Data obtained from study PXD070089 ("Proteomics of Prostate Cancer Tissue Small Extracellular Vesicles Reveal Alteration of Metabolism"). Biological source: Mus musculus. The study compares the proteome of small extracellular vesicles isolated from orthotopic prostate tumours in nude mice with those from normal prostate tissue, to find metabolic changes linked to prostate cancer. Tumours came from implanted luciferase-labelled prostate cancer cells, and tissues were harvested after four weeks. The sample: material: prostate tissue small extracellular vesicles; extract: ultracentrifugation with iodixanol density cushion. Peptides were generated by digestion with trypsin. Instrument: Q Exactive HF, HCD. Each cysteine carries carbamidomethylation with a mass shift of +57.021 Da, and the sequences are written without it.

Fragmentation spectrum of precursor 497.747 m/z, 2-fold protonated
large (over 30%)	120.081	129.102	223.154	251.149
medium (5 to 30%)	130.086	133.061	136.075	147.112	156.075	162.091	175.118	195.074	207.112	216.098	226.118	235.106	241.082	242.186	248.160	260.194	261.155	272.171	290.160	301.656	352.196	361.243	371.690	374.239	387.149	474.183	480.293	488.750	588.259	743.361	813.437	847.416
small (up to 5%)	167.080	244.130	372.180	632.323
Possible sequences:
1. FSQEEIKN (confidence 0.99)
Modified residues: none
Molecular formula: C43H67N11O16
Monoisotopic mass: 993.4767 Da
Share of listed intensity explained: 38%
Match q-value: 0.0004
Observed mass: 993.479 Da
Peptide ends: one end was not made by the enzyme
Labelled peaks: 120.081 is imm. F | 133.061 is y1 | 207.112 is a2 | 235.106 is b2 | 244.130 is y2-NH3 | 261.155 is y2 | 371.690 is y6-H2O^2 | 372.180 is y6-NH3^2 | 374.239 is y3 | 387.149 is int(QEE) | 474.183 is int(SQEE) | 632.323 is y5 | 743.361 is y6-NH3 | 847.416 is y7